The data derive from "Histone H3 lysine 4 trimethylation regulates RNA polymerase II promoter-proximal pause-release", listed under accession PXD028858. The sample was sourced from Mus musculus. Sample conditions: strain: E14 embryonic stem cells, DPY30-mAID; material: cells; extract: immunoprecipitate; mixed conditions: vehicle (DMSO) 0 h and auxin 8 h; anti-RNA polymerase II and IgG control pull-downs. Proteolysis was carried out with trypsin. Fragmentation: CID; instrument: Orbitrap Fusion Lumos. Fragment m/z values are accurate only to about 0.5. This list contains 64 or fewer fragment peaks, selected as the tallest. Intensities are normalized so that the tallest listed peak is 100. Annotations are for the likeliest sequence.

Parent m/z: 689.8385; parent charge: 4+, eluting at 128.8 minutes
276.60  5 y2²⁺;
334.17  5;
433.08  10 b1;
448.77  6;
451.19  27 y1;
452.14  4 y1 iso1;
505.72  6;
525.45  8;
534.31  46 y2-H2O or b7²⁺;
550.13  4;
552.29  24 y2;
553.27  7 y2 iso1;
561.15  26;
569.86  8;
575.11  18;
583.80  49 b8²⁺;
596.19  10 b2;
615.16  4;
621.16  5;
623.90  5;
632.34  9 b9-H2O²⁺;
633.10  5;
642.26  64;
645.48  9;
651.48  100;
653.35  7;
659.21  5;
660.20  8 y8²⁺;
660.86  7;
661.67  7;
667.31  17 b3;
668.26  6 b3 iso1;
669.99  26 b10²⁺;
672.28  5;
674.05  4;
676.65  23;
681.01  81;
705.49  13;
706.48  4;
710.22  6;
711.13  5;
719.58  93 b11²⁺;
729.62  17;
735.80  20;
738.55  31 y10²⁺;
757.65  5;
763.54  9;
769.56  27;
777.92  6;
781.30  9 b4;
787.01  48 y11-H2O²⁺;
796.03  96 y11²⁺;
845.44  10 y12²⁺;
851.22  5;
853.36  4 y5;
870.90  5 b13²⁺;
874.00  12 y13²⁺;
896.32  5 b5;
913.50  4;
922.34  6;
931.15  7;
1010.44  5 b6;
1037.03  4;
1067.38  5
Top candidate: [TMTpro]-QYANDNGVDGVW[Oxidation]TYDDATK[TMTpro], probability 0.70
Neutral mass: 2755.325 Da